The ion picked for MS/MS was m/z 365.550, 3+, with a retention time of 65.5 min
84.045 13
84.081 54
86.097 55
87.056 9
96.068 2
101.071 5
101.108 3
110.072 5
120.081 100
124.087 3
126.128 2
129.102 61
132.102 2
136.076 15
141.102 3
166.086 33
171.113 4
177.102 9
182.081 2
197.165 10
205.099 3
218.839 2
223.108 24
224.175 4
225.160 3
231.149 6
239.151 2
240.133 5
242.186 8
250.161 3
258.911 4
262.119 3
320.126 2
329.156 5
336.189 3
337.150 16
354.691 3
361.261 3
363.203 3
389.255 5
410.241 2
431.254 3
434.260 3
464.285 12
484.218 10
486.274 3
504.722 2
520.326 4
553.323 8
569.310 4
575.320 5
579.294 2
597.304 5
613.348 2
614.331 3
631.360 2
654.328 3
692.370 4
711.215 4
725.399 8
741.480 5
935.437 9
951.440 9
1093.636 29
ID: KIFNQKIGF - 0.99
PTMs: none
Molecular formula: C53H83N13O12
Cleavages seen: 6 of 8
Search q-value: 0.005
Protein: G protein-coupled receptor kinase 3 (GRK3, P35626)
Residues: 57-65
Stretches of unproven order: K1-I2, N4-Q5
Interpreted peaks:
84.05	imm(Q-NH3)
84.08	imm(K-NH3)
86.10	imm(L/I)
87.06	imm(N)
101.07	imm(Q)
101.11	a1
120.08	imm(F)
166.09	y1
171.11	internal IG
205.10	y2-H2O
223.11	y2
224.18	b2-H2O
225.16	b2-NH3
242.19	b2
262.12	internal FN
336.19	y3
361.26	a3
389.26	b3
464.29	y4
486.27	b4-NH3
575.32	y5-NH3
613.35	b5-H2O
614.33	b5-NH3
631.36	b5

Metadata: The material is from Homo sapiens. Sample details: extract: MHC class I immunoprecipitated peptides. The peptides went into the measurement without being digested by a protease. Mass spectrometer used: orbitrap.